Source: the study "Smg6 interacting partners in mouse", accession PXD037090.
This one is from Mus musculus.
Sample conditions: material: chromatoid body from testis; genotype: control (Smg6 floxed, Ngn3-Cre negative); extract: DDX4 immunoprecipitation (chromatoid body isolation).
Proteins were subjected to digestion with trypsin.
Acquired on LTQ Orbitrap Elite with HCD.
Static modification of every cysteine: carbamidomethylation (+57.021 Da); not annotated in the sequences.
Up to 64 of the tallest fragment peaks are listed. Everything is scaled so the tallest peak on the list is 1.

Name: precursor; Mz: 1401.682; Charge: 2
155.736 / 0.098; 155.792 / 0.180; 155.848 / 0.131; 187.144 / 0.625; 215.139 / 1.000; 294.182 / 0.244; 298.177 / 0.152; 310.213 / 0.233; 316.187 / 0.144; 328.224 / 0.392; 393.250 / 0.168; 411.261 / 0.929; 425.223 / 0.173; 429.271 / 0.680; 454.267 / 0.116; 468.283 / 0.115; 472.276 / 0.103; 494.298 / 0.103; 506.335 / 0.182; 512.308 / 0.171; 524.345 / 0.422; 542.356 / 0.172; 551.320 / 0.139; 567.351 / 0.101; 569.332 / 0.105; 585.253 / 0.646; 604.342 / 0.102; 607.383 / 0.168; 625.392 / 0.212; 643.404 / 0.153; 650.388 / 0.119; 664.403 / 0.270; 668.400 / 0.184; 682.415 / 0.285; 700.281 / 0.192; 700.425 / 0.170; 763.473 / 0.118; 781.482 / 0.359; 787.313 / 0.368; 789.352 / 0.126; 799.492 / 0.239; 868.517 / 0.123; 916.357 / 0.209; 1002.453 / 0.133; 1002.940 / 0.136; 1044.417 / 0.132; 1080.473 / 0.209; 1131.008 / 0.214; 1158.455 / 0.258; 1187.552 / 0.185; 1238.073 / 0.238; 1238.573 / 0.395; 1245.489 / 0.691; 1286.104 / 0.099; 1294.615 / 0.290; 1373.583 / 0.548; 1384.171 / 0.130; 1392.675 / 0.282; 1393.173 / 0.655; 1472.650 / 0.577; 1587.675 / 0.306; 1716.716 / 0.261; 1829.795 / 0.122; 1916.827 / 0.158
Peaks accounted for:
294.182 y2
425.223 y3
585.253 y4
700.281 y5
787.313 y6
916.357 y7
1044.417 y8
1158.455 y9
1245.489 y10
1373.583 y11
1472.650 y12
1587.675 y13
1716.716 y14
1829.795 y15
1916.827 y16
1131.008 y20^2+
1187.552 y21^2+
1238.073 y22^2+
1294.615 y23^2+
215.139 b2
328.224 b3
429.271 b4
542.356 b5
643.404 b6
700.425 b7
799.492 b8
1286.104 y23-NH3^2+
310.213 b3-H2O
411.261 b4-H2O
524.345 b5-H2O
625.392 b6-H2O
682.415 b7-H2O
781.482 b8-H2O
868.517 b9-H2O
187.144 a2
1392.675 parent-H2O^2+
1393.173 parent-NH3^2+
298.177 internal TLT-H2O
316.187 internal TLT
1238.573 y22^2+ iso1
Peptide call: TILTLTGVSSLEDVKSNQESDCMFK
Confidence: secure
Theoretical neutral mass: 2801.3463 Da
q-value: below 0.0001
Protein match: Glycerol-3-phosphate phosphatase (Pgp, Q8CHP8)
Location: 276-300
Taxon: Mus musculus
Residues the ladder does not order: T1-I2, F24-K25